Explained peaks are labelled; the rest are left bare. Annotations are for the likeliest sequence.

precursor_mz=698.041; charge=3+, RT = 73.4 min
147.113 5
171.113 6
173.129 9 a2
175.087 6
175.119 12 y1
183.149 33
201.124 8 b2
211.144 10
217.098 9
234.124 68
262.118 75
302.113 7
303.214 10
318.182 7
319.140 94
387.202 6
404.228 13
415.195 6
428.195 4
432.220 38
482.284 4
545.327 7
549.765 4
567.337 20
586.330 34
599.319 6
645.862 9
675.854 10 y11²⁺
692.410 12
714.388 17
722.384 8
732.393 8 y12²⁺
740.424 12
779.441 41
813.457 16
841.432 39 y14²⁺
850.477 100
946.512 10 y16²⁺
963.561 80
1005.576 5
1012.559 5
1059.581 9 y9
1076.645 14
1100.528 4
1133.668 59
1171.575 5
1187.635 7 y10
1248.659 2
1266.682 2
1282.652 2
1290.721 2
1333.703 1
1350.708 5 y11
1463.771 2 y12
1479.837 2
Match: LSPISMLYQDSDKNVILR 0.90
Mods: none; Share of listed intensity explained: 12%; Backbone bonds with an ion: 7 of 17; Protein: Growth/differentiation factor 3 (Gdf3, Q07104); Order not shown by the fragments: L1-S2, P3-I4, S5-M6, D10-L17
Further peaks fit a co-eluting peptide: NFGLIASFLERK/2 at m/z 697.89, with 147.113 -> y1, 262.118 -> b2, 303.214 -> y2, 319.140 -> b3, 692.410 -> y5, 779.441 -> y6, 850.477 -> y7, 963.561 -> y8, 1076.645 -> y9, 1133.668 -> y10

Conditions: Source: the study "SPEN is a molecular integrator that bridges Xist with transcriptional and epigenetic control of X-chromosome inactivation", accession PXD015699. Material from Mus musculus was analysed. Sample conditions: material: nuclear extract; extract: GFP-trap immunoprecipitate. For digestion, trypsin was used. Fragmentation by HCD; spectra measured on Q Exactive HF-X.